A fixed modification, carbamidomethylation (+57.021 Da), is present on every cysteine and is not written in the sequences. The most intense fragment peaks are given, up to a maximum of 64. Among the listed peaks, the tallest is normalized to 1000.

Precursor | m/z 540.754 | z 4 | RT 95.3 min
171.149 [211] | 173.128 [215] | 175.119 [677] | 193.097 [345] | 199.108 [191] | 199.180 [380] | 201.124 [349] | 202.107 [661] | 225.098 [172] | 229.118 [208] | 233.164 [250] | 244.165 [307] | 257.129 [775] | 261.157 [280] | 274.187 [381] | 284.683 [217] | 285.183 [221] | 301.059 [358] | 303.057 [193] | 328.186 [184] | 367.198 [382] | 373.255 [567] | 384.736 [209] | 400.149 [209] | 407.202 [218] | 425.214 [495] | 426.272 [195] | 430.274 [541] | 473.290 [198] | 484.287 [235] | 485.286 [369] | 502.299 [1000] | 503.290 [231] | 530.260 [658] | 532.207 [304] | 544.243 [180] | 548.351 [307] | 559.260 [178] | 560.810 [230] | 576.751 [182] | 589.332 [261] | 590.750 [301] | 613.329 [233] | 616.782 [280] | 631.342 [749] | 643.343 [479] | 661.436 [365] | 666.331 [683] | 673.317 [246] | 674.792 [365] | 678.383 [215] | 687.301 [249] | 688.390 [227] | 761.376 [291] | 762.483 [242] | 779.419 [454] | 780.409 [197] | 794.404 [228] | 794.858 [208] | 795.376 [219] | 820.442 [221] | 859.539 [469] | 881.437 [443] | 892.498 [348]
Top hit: HSSIFDQLDVVSYEEVVR plus a calcium ion in place of two protons (+37.947 Da), site not determined
Probability correct: 90%
Fragment ions:
- 175.119: y1
- 274.187: y2
- 373.255: y3
- 502.299: y4
- 631.342: y5
- 794.404: y6
- 881.437: y7
- 616.782: y10^2+
- 673.317: y11^2+
- 794.858: y13^2+
- 225.098: b2
- 425.214: b4
- 687.301: b6
- 590.750: b10^2+
- 484.287: y4-H2O
- 613.329: y5-H2O
- 407.202: b4-H2O
- 532.207: b9-H2O^2+
- 674.792: b12-H2O^2+
- 328.186: internal EVV

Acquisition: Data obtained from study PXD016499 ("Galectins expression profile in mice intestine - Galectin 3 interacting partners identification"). Sample: Mus musculus. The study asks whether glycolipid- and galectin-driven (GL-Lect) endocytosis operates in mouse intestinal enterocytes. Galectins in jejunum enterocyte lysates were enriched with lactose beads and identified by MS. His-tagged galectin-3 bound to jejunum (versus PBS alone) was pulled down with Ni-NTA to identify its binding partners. Experimental condition: strain: C57BL/6; material: jejunum enterocytes. Protease for the digest: trypsin. Ions fragmented via HCD.